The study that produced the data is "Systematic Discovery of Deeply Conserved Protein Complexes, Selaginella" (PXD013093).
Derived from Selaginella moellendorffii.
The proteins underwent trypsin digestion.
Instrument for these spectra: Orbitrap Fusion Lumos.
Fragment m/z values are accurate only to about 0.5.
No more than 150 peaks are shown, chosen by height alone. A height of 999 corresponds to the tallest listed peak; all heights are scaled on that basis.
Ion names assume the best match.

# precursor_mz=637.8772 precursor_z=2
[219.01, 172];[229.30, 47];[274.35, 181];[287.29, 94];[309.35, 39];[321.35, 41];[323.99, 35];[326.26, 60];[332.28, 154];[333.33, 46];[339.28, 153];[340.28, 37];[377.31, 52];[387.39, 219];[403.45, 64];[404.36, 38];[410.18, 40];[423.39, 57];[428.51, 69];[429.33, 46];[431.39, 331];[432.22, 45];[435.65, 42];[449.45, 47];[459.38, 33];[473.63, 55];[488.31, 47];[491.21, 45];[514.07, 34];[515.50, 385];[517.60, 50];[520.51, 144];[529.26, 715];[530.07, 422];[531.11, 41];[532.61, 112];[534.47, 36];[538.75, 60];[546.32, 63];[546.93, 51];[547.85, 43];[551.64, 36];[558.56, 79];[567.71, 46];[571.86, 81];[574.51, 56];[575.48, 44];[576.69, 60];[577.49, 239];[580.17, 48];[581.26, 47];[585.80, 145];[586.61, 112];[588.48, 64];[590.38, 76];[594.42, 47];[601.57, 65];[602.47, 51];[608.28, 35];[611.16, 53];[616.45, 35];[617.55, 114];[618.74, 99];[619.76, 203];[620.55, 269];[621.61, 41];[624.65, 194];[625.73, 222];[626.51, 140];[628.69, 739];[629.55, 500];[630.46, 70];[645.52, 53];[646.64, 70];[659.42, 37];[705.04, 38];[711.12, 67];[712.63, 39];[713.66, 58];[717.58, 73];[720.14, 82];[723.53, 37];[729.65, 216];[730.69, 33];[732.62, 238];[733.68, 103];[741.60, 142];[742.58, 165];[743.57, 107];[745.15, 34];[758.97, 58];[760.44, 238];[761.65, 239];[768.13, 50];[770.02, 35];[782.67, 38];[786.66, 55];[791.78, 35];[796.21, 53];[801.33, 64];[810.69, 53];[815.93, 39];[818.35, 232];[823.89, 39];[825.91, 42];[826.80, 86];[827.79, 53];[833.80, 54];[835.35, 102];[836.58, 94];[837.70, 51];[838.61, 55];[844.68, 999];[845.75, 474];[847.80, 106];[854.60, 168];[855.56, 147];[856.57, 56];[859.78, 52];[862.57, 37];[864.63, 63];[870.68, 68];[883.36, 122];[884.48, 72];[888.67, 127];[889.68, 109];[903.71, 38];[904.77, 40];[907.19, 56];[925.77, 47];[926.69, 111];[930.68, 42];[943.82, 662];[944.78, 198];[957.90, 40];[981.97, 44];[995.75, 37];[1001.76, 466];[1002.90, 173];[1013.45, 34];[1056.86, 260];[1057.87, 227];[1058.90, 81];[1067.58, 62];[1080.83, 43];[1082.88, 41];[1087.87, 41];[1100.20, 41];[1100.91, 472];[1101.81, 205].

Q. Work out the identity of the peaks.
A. {"274.35": "y2", "332.28": "b3", "387.39": "y3", "403.45": "a4", "431.39": "b4", "432.22": "b4 iso1", "515.50": "y4", "529.26": "y9²⁺", "628.69": "y5", "729.65": "y6", "730.69": "y6 iso1", "742.58": "b7-H2O", "760.44": "b7", "844.68": "y7", "845.75": "y7 iso1", "870.68": "b8-H2O", "888.67": "b8", "925.77": "y8-H2O", "926.69": "y8-NH3", "943.82": "y8", "944.78": "y8 iso1", "1001.76": "b9", "1002.90": "b9 iso1", "1056.86": "y9", "1082.88": "b10-H2O", "1100.91": "b10", "1101.81": "b10 iso1"}

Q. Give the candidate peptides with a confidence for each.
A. AFLVDTLQLVR (prob. 99%)

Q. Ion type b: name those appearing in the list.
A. b3, b4, b7, b8, b9 and b10.

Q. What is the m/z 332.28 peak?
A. The m/z 332.28 peak is b3, meaning the first 3 residues (AFL), charge 1+.

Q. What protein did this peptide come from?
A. DUF1640 domain-containing protein (SELMODRAFT_68264, D8QYT9), residues 5 to 15.